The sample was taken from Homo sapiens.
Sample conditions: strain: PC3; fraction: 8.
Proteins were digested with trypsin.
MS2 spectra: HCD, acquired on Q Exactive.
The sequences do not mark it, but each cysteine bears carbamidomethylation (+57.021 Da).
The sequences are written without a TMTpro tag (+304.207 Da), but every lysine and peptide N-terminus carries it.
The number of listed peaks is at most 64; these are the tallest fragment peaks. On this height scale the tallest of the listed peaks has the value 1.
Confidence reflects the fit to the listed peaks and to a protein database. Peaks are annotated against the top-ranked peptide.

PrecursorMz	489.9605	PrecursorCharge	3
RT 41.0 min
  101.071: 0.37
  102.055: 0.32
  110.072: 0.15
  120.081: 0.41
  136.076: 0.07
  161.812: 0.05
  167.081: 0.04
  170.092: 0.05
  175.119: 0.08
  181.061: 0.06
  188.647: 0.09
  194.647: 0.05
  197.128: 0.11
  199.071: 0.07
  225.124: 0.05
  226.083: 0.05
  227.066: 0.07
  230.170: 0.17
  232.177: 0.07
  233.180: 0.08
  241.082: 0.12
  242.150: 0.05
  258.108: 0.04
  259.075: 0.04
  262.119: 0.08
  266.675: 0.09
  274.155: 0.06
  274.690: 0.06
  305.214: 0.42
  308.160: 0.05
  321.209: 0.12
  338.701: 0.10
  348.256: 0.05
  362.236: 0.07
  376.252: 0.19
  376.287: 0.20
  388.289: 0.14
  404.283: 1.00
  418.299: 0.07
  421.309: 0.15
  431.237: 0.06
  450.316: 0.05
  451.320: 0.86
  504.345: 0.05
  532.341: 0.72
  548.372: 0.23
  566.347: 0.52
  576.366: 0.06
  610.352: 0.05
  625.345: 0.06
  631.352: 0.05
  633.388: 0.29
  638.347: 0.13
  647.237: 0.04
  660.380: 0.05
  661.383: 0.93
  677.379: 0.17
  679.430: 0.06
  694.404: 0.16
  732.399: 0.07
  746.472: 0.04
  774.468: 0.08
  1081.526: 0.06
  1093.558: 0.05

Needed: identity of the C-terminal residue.
Lysine, K.

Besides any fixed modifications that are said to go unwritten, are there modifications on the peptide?
None to report.

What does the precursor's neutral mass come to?
1466.860 Da, obtained as 3 × (m/z − 1.00728).

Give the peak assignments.
- y1 +K, 451.320
- y2 +D, 566.347
- y3 +Q, 694.404
- b1 +V, 404.283
- b2 +Q, 532.341
- b3 +E, 661.383
- b4 +L, 774.468
- y3-NH3, 677.379
- y3-H2O²⁺, 338.701
- a1, 376.287
- a2, 504.345
- a3, 633.388
- a4, 746.472
- internal-LQ, 242.150
- internal-QE, 258.108
- imm. Q, 101.071
- imm. E, 102.055
- tag ion, 305.214

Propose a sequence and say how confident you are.
VQELQDK (prob. 99%)

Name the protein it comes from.
Apolipoprotein A-I (APOA1, P15497, Bos taurus), residues 157 to 163.